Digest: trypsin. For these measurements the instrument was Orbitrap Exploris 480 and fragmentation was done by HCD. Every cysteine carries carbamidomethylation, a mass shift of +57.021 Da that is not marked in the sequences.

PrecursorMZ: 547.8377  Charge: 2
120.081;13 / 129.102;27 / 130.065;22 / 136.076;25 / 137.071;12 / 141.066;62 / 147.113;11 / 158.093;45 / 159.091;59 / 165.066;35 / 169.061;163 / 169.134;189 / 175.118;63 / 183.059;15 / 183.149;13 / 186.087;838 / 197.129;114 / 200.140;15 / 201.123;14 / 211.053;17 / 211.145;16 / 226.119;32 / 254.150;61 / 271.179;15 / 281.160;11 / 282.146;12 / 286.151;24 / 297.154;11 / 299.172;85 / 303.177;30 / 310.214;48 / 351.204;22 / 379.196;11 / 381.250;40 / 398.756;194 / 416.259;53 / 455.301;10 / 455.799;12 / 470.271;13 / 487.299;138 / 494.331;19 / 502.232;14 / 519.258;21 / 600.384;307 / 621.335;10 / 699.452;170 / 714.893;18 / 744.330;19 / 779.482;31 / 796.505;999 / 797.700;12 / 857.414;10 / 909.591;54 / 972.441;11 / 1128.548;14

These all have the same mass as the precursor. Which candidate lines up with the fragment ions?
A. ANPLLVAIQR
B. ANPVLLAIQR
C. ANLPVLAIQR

Best fit: C
Matches (b and y ions) = 8 for A, 8 for B and 12 for C.

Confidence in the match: 99%
Annotation: 158.093 is a2, 169.061 is b2-17, 169.134 is int. PV-28, 175.118 is y1, 183.149 is int. LP-28, 186.087 is b2, 197.129 is int. PV, 211.145 is int. LP, 271.179 is a3, 281.160 is b3-18, 282.146 is b3-17, 286.151 is y2-17, 299.172 is b3, 303.177 is y2, 310.214 is int. LPV, 379.196 is b4-17, 381.250 is int. PVLA, 398.756 is y7^2, 416.259 is y3, 455.301 is y8^2, 470.271 is y4-17, 487.299 is y4, 494.331 is int. PVLAI, 600.384 is y5, 699.452 is y6, 779.482 is y7-17, 796.505 is y7, 909.591 is y8
Likely interfering peptide: KFENPVYWGVDLSSEHER, 4+, precursor 548.76. Ions: 519.258 is b4, 744.330 is y6, 857.414 is y7, 972.441 is y8